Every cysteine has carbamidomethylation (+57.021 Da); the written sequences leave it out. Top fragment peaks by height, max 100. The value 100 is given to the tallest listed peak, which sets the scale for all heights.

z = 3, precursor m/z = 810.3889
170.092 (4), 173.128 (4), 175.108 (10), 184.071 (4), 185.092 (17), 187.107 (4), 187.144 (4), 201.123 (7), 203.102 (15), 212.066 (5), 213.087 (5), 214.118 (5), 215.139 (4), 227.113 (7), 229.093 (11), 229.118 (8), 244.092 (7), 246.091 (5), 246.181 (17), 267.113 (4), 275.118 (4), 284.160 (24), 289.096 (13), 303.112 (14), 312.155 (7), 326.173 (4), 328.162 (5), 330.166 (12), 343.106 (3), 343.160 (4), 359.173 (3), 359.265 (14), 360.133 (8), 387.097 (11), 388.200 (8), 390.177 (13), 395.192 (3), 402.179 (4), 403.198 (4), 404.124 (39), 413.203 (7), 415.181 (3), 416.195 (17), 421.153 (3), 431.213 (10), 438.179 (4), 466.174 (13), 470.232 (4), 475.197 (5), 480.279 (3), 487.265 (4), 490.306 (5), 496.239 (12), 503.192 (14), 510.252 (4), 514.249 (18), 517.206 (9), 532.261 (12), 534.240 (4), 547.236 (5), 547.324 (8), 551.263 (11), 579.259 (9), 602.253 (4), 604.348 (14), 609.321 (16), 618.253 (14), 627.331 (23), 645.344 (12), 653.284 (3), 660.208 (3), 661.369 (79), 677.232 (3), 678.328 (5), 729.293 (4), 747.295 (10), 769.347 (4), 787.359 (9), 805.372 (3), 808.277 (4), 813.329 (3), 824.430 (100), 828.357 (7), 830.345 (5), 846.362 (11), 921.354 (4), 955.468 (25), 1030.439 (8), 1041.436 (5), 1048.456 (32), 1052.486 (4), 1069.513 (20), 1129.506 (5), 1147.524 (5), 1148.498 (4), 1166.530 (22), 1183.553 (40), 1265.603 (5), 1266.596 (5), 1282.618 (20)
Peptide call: TTVETLCQDVVNNMYGGGMIVK
Confidence: 0.99
Alternatives: n/a
Modifications: only the fixed ones
Formula: C102H169N27O35S3
Calculated mass: 2428.1437 Da
Precursor mass error: +0.5 ppm
Matched intensity: 74%
Cleavages seen: 17 of 21
Source protein: Uncharacterized protein (g.14810, A0A1B6EMM2)
Residues: 116-137
Neutral mass: 2428.145 Da
Marked peaks:
y2: 246.181
y3: 359.265
y4: 490.306
y5: 547.324
y6: 604.348
y7: 661.369
y8: 824.430
y9: 955.468
y10: 1069.513
y11: 1183.553
y12: 1282.618
b2: 203.102
b4: 431.213
b5: 532.261
b6: 645.344
b7: 805.372
b9: 1048.456
b10: 1147.524
y10-NH3: 1052.486
y11-NH3: 1166.530
y12-NH3: 1265.603
b2-H2O: 185.092
b3-H2O: 284.160
b4-H2O: 413.203
b5-H2O: 514.249
b6-H2O: 627.331
b7-H2O: 787.359
b9-H2O: 1030.439
b10-H2O: 1129.506
a2: 175.108
int(TV-CO): 173.128
int(TL-CO): 187.144
int(TV): 201.123
int(VN): 214.118
int(TL): 215.139
int(NN): 229.093
int(VE): 229.118
int(QD): 244.092
int(NM): 246.091
int(CQ): 289.096
int(GGGM): 303.112
int(TVE-H2O): 312.155
int(VNN): 328.162
int(TVE): 330.166
int(QDV): 343.160
int(GGMI): 359.173
int(NNM): 360.133
int(LCQ): 402.179
int(CQD): 404.124
int(NMYG): 466.174
int(CQDV): 503.192
int(LCQD): 517.206
y12-NH3 13C: 1266.596

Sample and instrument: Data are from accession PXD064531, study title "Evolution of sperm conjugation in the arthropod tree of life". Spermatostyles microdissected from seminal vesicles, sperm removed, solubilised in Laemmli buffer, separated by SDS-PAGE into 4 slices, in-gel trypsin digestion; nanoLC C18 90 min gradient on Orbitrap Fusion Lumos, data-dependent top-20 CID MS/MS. Sample details: organism: Cuerna striata; material: spermatostyles (pooled from several males); extract: SDS-PAGE gel slice, in-gel tryptic digest; fraction: gel slice 4. Digestion of the proteins employed trypsin. Measured on Orbitrap Fusion Lumos.